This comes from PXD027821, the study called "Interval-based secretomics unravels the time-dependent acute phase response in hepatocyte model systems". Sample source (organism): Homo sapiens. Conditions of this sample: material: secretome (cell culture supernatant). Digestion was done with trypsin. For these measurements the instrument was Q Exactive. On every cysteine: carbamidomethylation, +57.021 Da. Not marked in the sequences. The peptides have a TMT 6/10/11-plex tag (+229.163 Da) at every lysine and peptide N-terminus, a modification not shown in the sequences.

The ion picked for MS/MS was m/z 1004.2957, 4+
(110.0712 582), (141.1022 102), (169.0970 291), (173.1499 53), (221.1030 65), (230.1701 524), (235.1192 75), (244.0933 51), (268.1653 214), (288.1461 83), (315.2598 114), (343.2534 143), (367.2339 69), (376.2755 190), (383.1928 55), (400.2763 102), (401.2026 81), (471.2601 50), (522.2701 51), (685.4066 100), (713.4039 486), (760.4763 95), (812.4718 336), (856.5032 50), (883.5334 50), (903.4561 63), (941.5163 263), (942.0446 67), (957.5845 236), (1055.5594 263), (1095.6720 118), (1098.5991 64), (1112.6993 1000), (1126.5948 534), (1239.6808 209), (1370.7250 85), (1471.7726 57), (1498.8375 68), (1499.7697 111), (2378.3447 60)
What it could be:
* IGPSEVENALMEHPAVVETAVISSPDPVRGEVVK (confidence 0.90)
Chemical formula: C171[13C]8H295N43[15N]2O56S | Intensity explained: 90% | Cleavages seen: 16 of 33 | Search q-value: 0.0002 | Source protein: Acyl-coenzyme A synthetase ACSM2A, mitochondrial (ACSM2A, Q08AH3) | Taxon: Homo sapiens | Neutral mass: 4013.154 Da | Order not fixed by the main ion series: P3-E5, P14-E18, T19-I22, S23-D26, P27-R29, G30-V33
Fragment matches:
110.0712: imm. H
141.1022: internal PA-CO
169.0970: internal PA
230.1701: tag ion
235.1192: internal HP
244.0933: internal EN
268.1653: internal PAV
315.2598: a1
343.2534: b1
367.2339: internal PAVV
376.2755: y1
400.2763: b2
401.2026: internal VETA
685.4066: a5
713.4039: b5
760.4763: y5
812.4718: b6
941.5163: b7
942.0446: y16²⁺
1055.5594: b8
1095.6720: y8-NH3
1098.5991: a9
1112.6993: y8
1126.5948: b9
1239.6808: b10
1370.7250: b11
1471.7726: a12
1498.8375: y12
1499.7697: b12
2378.3447: y21